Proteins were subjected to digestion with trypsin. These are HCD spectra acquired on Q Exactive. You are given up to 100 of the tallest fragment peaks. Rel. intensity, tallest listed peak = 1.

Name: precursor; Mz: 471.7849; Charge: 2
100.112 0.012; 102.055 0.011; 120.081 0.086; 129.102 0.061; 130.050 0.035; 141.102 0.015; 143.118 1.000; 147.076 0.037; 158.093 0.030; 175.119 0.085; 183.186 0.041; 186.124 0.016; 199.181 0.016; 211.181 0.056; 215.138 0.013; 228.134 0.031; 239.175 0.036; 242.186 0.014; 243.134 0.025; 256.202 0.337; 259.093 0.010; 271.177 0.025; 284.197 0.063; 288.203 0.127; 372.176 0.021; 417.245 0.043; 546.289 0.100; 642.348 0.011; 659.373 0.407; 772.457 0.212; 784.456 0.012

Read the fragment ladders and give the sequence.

The precursor ion (m/z 471.7849, charge 2+) has a neutral mass of 941.555 Da.

We read the y series from the C-terminus, starting from water plus a proton (19.018):
y1 175.119: +156.101 = R
y2 288.203: +113.084 = L/I
y3 417.245: +129.042 = E
y4 546.289: +129.044 = E
y5 659.373: +113.084 = L/I
y6 772.457: +113.084 = L/I
MH+ - last y ion: 170.11 = L/I with the terminal +57.02

The peptide [Carbamidomethyl]-ILIEELR is the match, with a theoretical mass of 941.555 Da. The mass differences alone cannot distinguish L from I.

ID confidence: fairly high, 85%
Peak identities: 143.118 a1+; 659.373 y5+; 256.202 a2+; 772.457 y6+; 288.203 y2+; 546.289 y4+; 175.119 y1+; 284.197 b2+; 417.245 y3+; 158.093 y1-NH3+; 243.134 internal IE; 271.177 y2-NH3+; 372.176 internal IEE; 215.138 internal IE-CO; 102.055 immonium E; 642.348 y5-NH3+; 259.093 internal EE